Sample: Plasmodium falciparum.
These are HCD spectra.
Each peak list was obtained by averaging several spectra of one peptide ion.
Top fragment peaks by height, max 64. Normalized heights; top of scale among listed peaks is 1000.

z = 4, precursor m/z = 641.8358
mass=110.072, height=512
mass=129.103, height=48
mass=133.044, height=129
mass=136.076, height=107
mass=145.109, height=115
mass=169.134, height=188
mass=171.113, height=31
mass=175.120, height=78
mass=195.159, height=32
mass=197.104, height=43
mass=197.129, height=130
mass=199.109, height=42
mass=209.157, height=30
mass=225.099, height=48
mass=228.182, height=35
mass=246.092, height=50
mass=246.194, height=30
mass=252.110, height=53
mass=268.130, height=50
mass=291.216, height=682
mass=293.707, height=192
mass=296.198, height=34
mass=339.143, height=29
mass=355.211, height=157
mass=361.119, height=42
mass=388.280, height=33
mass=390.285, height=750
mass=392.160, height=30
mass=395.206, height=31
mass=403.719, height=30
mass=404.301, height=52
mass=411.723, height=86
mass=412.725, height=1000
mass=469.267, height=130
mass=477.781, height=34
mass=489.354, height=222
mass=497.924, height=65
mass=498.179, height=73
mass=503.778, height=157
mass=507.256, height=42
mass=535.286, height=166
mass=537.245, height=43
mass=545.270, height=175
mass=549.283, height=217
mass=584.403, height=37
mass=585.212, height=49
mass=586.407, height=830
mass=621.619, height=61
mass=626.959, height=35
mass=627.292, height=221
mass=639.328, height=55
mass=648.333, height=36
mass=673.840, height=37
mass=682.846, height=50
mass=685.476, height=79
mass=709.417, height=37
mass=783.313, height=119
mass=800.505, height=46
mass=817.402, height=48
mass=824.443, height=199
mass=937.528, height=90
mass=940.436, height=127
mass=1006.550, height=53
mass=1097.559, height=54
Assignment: (+144.10)-K(+144.10)YEDIC(+57.02)PTSHNMDVPVVK(+144.10)
Chance of being right: 0.99
Other possibilities: none
PTMs: an iTRAQ 4-plex tag on the N-terminus, an iTRAQ 4-plex tag on K1, carbamidomethylation on C6 and an iTRAQ 4-plex tag on K18 | Molecular formula: C104[13C]9H182N27[15N]3O33S2 | Theoretical neutral mass: 2563.3140 Da
Peak assignments: 291.216 y1 | 390.285 y2 | 489.354 y3 | 586.407 y4 | 293.707 y4^2+ | 685.476 y5 | 800.505 y6 | 209.157 b1^2+ | 709.417 b3 | 355.211 b3^2+ | 824.443 b4 | 412.725 b4^2+ | 937.528 b5 | 469.267 b5^2+ | 1097.559 b6 | 549.283 b6^2+ | 648.333 b8^2+ | 507.256 b10^3+ | 817.402 b11^2+ | 545.270 b11^3+ | 940.436 b13^2+ | 627.292 b13^3+ | 403.719 b4-H2O^2+ | 639.328 b8-H2O^2+ | 682.846 b9-H2O^2+ | 169.134 int VP-CO | 171.113 int PT-CO | 197.104 int SH-CO | 197.129 int VP | 199.109 int PT | 225.099 int SH | 246.092 int NM | 252.110 int HN | 296.198 int VPV | 339.143 int SHN | 361.119 int NMD | 498.179 int HNMD | 537.245 int PTSHN | 110.072 immonium H | 133.044 immonium C(cam) | 136.076 immonium Y | 145.109 cleaved tag